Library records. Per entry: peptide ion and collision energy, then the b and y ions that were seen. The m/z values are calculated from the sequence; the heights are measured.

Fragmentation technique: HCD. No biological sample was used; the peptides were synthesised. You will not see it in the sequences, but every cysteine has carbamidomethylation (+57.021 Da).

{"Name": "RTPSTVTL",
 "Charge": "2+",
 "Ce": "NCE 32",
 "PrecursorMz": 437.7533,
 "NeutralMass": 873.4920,
 "data": [[132.10,52.00,"y1"],[233.15,81.01,"y2"],[258.16,7.00,"b2"],[372.21,16.00,"b7^2"],[442.24,10.00,"b4"],[543.29,100.00,"b5"],[642.36,91.99,"b6"],[743.40,26.00,"b7"]]}

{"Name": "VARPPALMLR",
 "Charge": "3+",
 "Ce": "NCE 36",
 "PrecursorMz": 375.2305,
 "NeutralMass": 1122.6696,
 "data": [[164.11,9.00,"b3^2"],[171.11,6.00,"b2"],[175.12,100.00,"y1"],[212.64,11.00,"b4^2"],[261.16,4.00,"b5^2"],[288.20,34.01,"y2"],[327.21,52.00,"b3"],[350.71,12.00,"y6^2"],[399.24,17.00,"y7^2"],[419.24,66.02,"y3"],[424.27,25.00,"b4"],[477.29,8.00,"y8^2"],[512.81,37.01,"y9^2"],[521.32,1.00,"b5"],[532.33,41.99,"y4"],[592.36,37.99,"b6"],[603.36,22.00,"y5"],[700.42,31.01,"y6"],[705.44,4.00,"b7"],[797.47,68.99,"y7"]]}

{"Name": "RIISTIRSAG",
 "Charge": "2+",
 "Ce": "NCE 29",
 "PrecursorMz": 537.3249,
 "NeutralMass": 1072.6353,
 "data": [[147.08,15.00,"y2"],[234.11,16.00,"y3"],[270.19,9.00,"b2"],[383.28,20.00,"b3"],[420.77,100.00,"b7^2"],[464.29,41.99,"b8^2"],[470.31,8.00,"b4"],[499.81,29.00,"b9^2"],[503.29,10.00,"y5"],[571.36,29.00,"b5"],[684.44,29.00,"b6"],[691.37,26.00,"y7"],[804.46,47.00,"y8"],[917.54,60.99,"y9"]]}

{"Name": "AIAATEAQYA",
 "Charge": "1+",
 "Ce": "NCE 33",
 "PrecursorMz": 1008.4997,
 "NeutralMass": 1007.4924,
 "data": [[185.13,49.00,"b2"],[253.12,18.99,"y2"],[256.17,100.00,"b3"],[327.20,50.98,"b4"],[381.18,17.00,"y3"],[428.25,30.00,"b5"],[452.21,6.00,"y4"],[557.29,48.00,"b6"],[628.33,35.01,"b7"],[756.39,18.01,"b8"],[919.45,10.00,"b9"]]}

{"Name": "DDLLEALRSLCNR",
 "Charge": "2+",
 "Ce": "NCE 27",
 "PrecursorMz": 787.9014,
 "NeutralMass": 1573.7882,
 "data": [[175.12,7.00,"y1"],[231.06,1.00,"b2"],[289.16,2.00,"y2"],[344.15,9.00,"b3"],[449.19,2.00,"y3"],[457.23,4.00,"b4"],[459.75,1.00,"y7^2"],[495.27,18.01,"y8^2"],[559.79,1.00,"y9^2"],[562.28,1.00,"y4"],[586.27,2.00,"b5"],[616.33,2.00,"y10^2"],[649.31,5.00,"y5"],[657.31,3.00,"b6"],[672.87,100.00,"y11^2"],[730.39,58.98,"y12^2"],[770.39,2.00,"b7"]]}

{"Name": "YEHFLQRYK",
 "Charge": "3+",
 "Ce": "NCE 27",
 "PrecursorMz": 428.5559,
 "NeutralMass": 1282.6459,
 "data": [[147.11,5.00,"y1"],[293.11,10.00,"b2"],[297.67,1.00,"y4^2"],[310.18,3.00,"y2"],[354.21,4.00,"y5^2"],[427.75,20.00,"y6^2"],[430.17,10.00,"b3"],[466.28,5.00,"y3"],[496.28,100.00,"y7^2"],[560.80,40.99,"y8^2"],[569.28,2.00,"b8^2"],[577.24,2.00,"b4"],[594.34,16.00,"y4"],[707.42,18.01,"y5"],[854.49,18.01,"y6"]]}

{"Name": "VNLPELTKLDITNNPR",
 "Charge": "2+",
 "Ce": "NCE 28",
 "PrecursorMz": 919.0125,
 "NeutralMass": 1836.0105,
 "data": [[214.12,41.19,"b2"],[272.17,5.88,"y2"],[327.20,11.77,"b3"],[601.31,11.77,"y5"],[714.39,17.65,"y6"],[755.91,100.00,"y13^2"],[812.46,29.42,"y14^2"],[829.42,17.65,"y7"],[942.50,23.54,"y8"],[1070.60,17.65,"y9"],[1123.64,5.88,"b10"],[1171.64,23.54,"y10"],[1284.73,5.88,"y11"],[1510.82,17.65,"y13"]]}